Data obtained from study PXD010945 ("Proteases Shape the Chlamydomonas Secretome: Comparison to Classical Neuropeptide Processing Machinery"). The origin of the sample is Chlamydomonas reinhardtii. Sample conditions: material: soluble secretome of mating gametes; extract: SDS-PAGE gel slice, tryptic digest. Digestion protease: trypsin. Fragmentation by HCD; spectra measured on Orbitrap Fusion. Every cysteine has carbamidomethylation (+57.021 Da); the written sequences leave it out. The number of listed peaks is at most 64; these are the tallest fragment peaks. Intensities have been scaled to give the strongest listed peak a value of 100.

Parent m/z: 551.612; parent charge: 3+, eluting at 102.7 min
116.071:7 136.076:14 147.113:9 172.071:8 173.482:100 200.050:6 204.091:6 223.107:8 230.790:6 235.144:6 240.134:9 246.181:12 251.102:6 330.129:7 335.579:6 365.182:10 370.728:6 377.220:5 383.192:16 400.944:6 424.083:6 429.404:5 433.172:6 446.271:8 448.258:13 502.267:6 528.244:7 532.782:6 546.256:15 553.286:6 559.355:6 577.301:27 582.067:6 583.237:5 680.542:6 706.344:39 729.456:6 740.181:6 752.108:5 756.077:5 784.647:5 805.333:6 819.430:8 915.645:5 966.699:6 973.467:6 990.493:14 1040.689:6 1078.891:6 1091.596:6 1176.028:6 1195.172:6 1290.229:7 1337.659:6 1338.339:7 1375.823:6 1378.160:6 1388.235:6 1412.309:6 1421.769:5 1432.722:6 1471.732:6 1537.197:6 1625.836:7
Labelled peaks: imm(Y) (136.076); y1 (147.113); y2 (246.181); internal EEA (330.129); y3 (377.220); b4-18 (383.192); y4 (448.258); b5-18 (546.256); y5 (577.301); y6 (706.344); y7 (819.430); y9-17 (973.467); y9 (990.493)
Candidate sequences: {"EALSYVGNIEEAMVK": "firm, 99%"}
Calculated monoisotopic mass: 1651.8127 Da
Backbone bonds with an ion: 8 of 14
Protein: peptidylprolyl isomerase (CHLRE_03g189800v5, A8IRU6)
Taxon: Chlamydomonas reinhardtii
Observed mass: 1651.814 Da
Order not fixed by the main ion series: E1-V6, G7-N8